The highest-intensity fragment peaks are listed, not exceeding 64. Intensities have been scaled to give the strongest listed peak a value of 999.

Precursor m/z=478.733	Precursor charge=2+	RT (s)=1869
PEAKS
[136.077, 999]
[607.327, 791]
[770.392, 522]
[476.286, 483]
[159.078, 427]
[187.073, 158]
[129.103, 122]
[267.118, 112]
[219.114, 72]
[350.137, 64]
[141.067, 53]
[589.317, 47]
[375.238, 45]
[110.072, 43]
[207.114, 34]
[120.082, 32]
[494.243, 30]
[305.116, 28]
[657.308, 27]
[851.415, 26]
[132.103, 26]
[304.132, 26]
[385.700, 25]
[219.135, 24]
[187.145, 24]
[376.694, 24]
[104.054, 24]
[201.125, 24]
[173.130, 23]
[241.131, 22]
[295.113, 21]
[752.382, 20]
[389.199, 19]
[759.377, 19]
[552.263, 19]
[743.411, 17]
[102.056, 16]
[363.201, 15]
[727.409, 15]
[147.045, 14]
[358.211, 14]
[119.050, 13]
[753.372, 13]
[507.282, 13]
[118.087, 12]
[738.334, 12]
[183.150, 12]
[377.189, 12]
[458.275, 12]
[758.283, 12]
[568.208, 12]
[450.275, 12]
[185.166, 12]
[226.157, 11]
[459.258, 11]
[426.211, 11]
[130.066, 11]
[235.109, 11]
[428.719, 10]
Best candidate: DAYMTRSL
Posterior probability: 0.99
PTMs: none
Share of listed intensity explained: 84%
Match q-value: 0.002
Residues whose order the peaks leave open: D1-A2
Explained peaks:
  104.054 Imm-M
  132.103 y1
  136.077 Imm-Y
  159.078 a2
  187.073 b2
  201.125 y2-18
  207.114 int AY-28
  219.135 y2
  235.109 int AY
  267.118 int YM-28
  295.113 int YM
  350.137 b3
  358.211 y3-17
  375.238 y3
  376.694 y6-18^2+
  377.189 y6-17^2+
  385.700 y6^2+
  389.199 int MTR
  458.275 y4-18
  459.258 y4-17
  476.286 y4
  552.263 int YMTR
  589.317 y5-18
  607.327 y5
  738.334 b6
  752.382 y6-18
  753.372 y6-17
  770.392 y6

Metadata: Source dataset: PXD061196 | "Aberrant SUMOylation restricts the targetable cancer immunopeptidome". This sample is of Homo sapiens origin. Recorded for this sample: strain: Karpas-1106P; material: cells (cell line); health: primary mediastinal large B-cell lymphoma; extract: HLA class-I bound peptides (W6/32 immunopurification). Data were acquired on peptides that had not been treated with a protease. Instrument: Q Exactive, HCD.